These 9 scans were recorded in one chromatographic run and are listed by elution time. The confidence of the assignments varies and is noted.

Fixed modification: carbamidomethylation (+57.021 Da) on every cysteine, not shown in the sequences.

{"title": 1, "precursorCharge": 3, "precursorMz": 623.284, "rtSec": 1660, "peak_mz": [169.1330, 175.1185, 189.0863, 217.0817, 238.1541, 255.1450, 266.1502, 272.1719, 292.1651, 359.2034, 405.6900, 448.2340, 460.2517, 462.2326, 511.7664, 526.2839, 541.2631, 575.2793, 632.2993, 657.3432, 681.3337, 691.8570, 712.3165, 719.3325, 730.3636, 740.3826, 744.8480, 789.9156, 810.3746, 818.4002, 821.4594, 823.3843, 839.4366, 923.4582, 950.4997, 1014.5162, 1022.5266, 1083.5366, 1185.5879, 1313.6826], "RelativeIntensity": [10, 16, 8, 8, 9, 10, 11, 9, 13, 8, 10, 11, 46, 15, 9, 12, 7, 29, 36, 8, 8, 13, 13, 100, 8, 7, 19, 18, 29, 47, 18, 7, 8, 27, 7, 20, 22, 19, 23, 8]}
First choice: TVGM[Oxidation]LSNMISFYDM[Oxidation]AR
Conf.: 15%
Alternative assignments: PYPCPAEGCDRRFSR, 15%; TVGMLSNM[Oxidation]ISFYDM[Oxidation]AR, 15%; TVGM[Oxidation]LSNM[Oxidation]ISFYDMAR, 15%
Peaks accounted for (best match): 175.1185 = y1; 719.3325 = b7

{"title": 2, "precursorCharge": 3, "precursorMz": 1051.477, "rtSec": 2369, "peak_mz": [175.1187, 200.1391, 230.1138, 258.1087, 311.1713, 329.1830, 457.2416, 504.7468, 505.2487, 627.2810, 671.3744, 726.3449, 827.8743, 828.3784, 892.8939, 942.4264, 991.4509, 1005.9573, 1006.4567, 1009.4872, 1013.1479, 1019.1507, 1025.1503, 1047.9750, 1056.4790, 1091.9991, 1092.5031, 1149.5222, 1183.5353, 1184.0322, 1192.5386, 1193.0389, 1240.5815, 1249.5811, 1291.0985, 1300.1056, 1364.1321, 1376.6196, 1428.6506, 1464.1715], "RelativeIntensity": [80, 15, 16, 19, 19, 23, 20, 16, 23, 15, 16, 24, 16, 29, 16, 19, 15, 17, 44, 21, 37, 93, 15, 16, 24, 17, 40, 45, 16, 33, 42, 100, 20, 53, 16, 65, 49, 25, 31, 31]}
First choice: KAEGATLSNATGAVESTSQAGDRGS[Phospho]VSSYDR
Conf.: 65%
Alternative assignments: KAEGATLSNATGAVES[Phospho]TSQAGDRGSVSSYDR, 10%; KAEGATLSNATGAVESTS[Phospho]QAGDRGSVSSYDR, 5%; KAEGATLSNATGAVEST[Phospho]SQAGDRGSVSSYDR, 5%
Same sequence; the site is what is uncertain.
Peaks accounted for (best match): 175.1187 = y1; 200.1391 = b2; 230.1138 = internal GAT; 258.1087 = internal AEG; 311.1713 = b3-H2O; 329.1830 = b3; 457.2416 = b5; 504.7468 = y9-H3PO4++; 627.2810 = y5; 671.3744 = b7; 726.3449 = y6; 827.8743 = y16-H3PO4++; 828.3784 = y16-H3PO4++ M+1; 1005.9573 = y20-H3PO4++; 1056.4790 = y21-H3PO4++; 1091.9991 = y22-H3PO4++; 1092.5031 = y22-H3PO4++ M+1; 1192.5386 = y24-H3PO4++; 1193.0389 = y24-H3PO4++ M+1

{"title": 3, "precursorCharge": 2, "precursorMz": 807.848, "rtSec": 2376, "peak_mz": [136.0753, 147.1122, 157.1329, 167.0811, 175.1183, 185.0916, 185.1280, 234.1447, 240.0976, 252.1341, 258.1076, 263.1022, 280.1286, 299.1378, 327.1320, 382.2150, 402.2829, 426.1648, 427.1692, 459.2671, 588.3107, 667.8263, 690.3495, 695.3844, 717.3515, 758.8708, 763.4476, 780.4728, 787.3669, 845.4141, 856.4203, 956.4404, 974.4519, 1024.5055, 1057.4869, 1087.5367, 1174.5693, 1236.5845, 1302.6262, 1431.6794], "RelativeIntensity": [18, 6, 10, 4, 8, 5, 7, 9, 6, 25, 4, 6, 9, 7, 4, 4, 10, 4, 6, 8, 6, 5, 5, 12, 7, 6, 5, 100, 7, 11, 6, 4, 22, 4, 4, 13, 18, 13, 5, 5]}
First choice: SPFQSNPS[Phospho]PEMVSK
Conf.: 75%
Alternative assignments: SPFQS[Phospho]NPSPEMVSK, 10%
Same sequence; the site is what is uncertain.
Peaks accounted for (best match): 147.1122 = y1; 167.0811 = b2-H2O; 185.0916 = b2; 234.1447 = y2; 690.3495 = y6; 758.8708 = precursor-H3PO4++; 856.4203 = y8-H3PO4; 1057.4869 = y10-H3PO4
Probable co-eluting peptide: AIEQSIEQEEGLNR (2+, m/z 808.40): 175.1183 = y1; 185.1280 = b2; 459.2671 = y4; 588.3107 = y5; 717.3515 = y6; 845.4141 = y7; 974.4519 = y8; 1087.5367 = y9; 1174.5693 = y10; 1302.6262 = y11; 1431.6794 = y12

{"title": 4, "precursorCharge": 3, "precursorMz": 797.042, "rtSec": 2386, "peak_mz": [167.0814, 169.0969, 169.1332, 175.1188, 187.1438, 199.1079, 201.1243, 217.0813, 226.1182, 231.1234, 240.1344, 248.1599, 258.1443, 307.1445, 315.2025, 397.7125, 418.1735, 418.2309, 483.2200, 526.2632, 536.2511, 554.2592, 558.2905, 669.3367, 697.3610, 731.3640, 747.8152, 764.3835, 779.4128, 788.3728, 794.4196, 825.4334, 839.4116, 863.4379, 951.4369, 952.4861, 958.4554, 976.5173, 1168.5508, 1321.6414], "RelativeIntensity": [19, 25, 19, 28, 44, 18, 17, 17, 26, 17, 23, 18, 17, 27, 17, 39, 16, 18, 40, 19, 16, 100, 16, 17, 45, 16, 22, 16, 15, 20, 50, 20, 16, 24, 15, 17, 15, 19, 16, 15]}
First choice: VPYTHASTLSEELS[Phospho]PPSHQTK
Conf.: 90%
Share of listed intensity explained: 34%
Peaks accounted for: 169.1332 = a2; 248.1599 = y2; 397.7125 = y7++; 669.3367 = b6; 697.3610 = y6; 764.3835 = precursor-H3PO4+++; 794.4196 = y7; 839.4116 = b8-H2O; 863.4379 = y8-H3PO4; 952.4861 = b9-H2O; 958.4554 = b18-H3PO4++; 976.5173 = y9-H3PO4; 1168.5508 = b11-H2O; 1321.6414 = y12-H3PO4

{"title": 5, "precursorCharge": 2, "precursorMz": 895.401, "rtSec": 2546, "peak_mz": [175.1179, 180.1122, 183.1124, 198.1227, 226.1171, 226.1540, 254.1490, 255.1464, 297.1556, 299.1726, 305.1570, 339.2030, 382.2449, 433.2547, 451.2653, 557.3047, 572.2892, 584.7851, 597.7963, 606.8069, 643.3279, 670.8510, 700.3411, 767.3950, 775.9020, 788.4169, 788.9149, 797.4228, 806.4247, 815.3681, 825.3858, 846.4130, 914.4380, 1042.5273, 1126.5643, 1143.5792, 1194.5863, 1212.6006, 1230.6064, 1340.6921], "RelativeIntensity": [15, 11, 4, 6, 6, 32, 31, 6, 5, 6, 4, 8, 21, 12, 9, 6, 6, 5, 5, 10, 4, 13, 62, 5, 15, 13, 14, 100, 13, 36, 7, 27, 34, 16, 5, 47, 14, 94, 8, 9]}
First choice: AS[Phospho]IKS[Phospho]TKVDGASYFR
Conf.: 90%
Alternative assignments: AS[Phospho]IKST[Phospho]KVDGASYFR, 5%
Same sequence; the site is what is uncertain.
Share of listed intensity explained: 58%
Peaks accounted for (best match): 175.1179 = y1; 254.1490 = b3-H3PO4; 305.1570 = y2-NH3; 382.2449 = b4-H3PO4; 572.2892 = y4; 606.8069 = y11-H3PO4++; 643.3279 = y5; 670.8510 = y12-H3PO4++; 700.3411 = y6; 815.3681 = y7; 846.4130 = precursor-H3PO4++; 914.4380 = y8; 1042.5273 = y9; 1126.5643 = y10-NH3; 1143.5792 = y10; 1212.6006 = y11-H3PO4; 1340.6921 = y12-H3PO4

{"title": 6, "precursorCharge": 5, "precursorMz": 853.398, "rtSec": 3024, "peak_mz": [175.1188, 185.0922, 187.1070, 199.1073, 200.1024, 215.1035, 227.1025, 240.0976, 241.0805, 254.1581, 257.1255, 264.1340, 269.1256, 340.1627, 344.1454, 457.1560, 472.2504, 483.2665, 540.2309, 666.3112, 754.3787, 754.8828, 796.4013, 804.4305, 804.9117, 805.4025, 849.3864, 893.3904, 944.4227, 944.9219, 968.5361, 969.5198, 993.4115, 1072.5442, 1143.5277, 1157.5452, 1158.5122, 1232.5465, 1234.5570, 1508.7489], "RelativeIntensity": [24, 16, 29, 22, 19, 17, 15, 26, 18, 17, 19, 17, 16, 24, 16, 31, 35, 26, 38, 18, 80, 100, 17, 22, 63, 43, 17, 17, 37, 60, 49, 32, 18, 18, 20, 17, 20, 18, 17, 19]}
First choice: LSAGAAPSEES[Phospho]PERPVEPTEEQQQQPPTEDPQFLHQAK
Conf.: 35%
Alternative assignments: LSAGAAPS[Phospho]EESPERPVEPTEEQQQQPPTEDPQFLHQAK, 10%; LS[Phospho]AGAAPSEESPERPVEPTEEQQQQPPTEDPQFLHQAK, 5%
Same sequence; the site is what is uncertain.
Peaks accounted for (best match): 483.2665 = y4; 754.3787 = y13++; 754.8828 = y13++ M+1; 968.5361 = y8; 1232.5465 = y31+++

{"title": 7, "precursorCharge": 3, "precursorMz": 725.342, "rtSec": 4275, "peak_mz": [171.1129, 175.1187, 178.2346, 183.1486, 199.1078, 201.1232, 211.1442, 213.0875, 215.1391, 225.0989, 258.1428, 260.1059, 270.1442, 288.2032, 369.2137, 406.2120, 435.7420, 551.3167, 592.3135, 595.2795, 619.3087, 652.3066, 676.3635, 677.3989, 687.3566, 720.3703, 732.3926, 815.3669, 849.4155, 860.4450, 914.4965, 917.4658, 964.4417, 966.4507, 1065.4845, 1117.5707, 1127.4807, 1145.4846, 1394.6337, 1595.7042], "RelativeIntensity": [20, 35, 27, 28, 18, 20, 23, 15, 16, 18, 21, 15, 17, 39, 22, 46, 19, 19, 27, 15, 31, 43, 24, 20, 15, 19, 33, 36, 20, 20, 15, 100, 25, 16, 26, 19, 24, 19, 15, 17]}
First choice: LPTAVSLYS[Phospho]PTDEQSVMQK
Conf.: 75%
Alternative assignments: LPTAVS[Phospho]LYSPTDEQSVMQK, 15%; LPT[Phospho]AVSLYSPTDEQSVMQK, 5%
Same sequence; the site is what is uncertain.
Peaks accounted for (best match): 183.1486 = a2; 211.1442 = b2; 258.1428 = y2-NH3; 270.1442 = internal PTA; 369.2137 = internal PTAV; 406.2120 = y3; 551.3167 = b6-H2O; 592.3135 = y5; 720.3703 = y6; 849.4155 = y7; 914.4965 = b9-H3PO4; 964.4417 = y8; 1065.4845 = y9; 1394.6337 = y12-H3PO4
Probable co-eluting peptide: HSAEVAGYQDSIGQLESDLR (3+, m/z 725.68): 175.1187 = y1; 225.0989 = b2; 288.2032 = y2; 595.2795 = b6; 619.3087 = y5; 652.3066 = b7; 732.3926 = y6; 815.3669 = b8; 860.4450 = y7; 917.4658 = y8; 1145.4846 = b11

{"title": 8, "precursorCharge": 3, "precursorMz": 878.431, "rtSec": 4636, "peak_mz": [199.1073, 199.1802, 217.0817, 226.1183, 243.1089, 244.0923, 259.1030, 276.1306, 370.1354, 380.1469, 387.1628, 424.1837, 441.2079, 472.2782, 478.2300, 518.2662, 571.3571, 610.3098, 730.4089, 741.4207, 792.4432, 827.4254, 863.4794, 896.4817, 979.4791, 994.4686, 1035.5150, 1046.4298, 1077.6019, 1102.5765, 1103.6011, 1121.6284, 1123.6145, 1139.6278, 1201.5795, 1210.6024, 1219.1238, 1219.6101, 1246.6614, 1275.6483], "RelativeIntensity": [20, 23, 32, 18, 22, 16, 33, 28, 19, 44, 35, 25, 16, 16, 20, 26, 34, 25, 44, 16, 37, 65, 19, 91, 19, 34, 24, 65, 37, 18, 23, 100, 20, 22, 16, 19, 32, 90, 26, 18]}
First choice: EPTSVSDSENIAAIPSPVTS[Phospho]PVLSR
Conf.: 50%
Alternative assignments: EPTSVSDSENIAAIPSPVT[Phospho]SPVLSR, 10%
Same sequence; the site is what is uncertain.
Peaks accounted for (best match): 199.1073 = a2; 518.2662 = y9++; 571.3571 = y5; 610.3098 = y11++; 741.4207 = y7-H3PO4; 1046.4298 = b10; 1121.6284 = y11-H3PO4; 1219.6101 = y11

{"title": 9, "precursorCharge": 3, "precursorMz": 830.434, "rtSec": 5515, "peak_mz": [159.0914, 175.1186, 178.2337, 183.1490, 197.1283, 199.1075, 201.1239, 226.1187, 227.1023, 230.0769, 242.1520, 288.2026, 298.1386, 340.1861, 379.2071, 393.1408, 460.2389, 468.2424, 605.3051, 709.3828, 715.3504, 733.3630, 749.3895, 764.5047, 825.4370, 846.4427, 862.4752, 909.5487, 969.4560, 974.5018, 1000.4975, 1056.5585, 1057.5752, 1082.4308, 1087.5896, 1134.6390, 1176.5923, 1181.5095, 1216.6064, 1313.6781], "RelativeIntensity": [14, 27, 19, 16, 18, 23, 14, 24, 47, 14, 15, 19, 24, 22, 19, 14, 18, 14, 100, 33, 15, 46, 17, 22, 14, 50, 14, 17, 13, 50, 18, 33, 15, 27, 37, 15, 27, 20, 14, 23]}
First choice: KVS[Phospho]LLQIAENPELQLQPEGFR
Conf.: 99%
Share of listed intensity explained: 62%
Peaks accounted for: 175.1186 = y1; 199.1075 = internal PE-CO; 226.1187 = internal QP; 227.1023 = internal PE; 340.1861 = internal PEL; 379.2071 = y3; 468.2424 = internal PELQ; 605.3051 = y5; 709.3828 = internal PELQLQ; 715.3504 = y6-H2O; 733.3630 = y6; 749.3895 = b6; 764.5047 = b7-H3PO4; 846.4427 = y7; 862.4752 = b7; 974.5018 = y8; 1087.5896 = y9; 1176.5923 = b10; 1313.6781 = y11

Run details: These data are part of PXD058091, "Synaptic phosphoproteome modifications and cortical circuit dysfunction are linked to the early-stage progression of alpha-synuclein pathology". The specimen is from Mus musculus. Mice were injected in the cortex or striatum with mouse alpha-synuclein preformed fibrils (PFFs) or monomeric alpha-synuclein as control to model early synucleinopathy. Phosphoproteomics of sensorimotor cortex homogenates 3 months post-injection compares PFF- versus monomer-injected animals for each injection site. Protein cleavage by trypsin. Spectra were acquired by HCD fragmentation; the instrument was Orbitrap Fusion Lumos.